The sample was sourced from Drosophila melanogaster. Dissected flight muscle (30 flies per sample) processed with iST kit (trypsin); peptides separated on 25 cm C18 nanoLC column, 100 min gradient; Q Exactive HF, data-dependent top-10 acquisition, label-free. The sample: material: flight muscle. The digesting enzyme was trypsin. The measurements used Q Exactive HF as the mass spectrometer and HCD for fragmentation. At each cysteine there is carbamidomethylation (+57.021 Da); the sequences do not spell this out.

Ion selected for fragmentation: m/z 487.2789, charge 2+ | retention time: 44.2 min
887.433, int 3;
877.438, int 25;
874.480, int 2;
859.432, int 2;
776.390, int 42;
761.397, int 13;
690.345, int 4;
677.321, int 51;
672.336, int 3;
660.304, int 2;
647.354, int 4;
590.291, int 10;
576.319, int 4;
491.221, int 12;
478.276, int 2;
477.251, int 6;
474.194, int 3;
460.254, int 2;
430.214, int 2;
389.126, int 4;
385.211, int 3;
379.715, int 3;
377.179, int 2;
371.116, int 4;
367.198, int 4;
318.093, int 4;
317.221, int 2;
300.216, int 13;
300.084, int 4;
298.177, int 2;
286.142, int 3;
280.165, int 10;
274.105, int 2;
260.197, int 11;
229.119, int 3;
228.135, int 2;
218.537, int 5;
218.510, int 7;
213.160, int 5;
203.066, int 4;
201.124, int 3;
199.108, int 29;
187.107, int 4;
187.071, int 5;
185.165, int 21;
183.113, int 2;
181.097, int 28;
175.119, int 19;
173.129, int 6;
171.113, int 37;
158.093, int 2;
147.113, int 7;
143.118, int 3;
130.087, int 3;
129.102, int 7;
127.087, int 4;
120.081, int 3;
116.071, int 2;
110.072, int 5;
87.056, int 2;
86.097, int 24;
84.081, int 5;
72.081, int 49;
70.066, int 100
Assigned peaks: imm(V) 72.081, imm(K-NH3) 84.081, imm(L/I) 86.097, imm(N) 87.056, y_1-H2O 129.102, y_1-NH3 130.087, y_1 147.113, a_2 185.165, b_2 213.160, y_2 260.197, y_3 317.221, internal VCGL 430.214, y_4 477.251, precursor-H2O 2+ 478.276, y_5 576.319, y_6 647.354, y_7 761.397, y_8 874.480
Best hit: VLNAVCGLK
Probability correct: 99%
PTMs: only the fixed ones
Precursor error: +0.6 ppm
Intensity explained: 26%
Bond coverage: 8 of 8
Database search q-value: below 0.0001
Organism: Drosophila melanogaster
Precursor neutral mass: 972.543 Da
Stretches of unproven order: none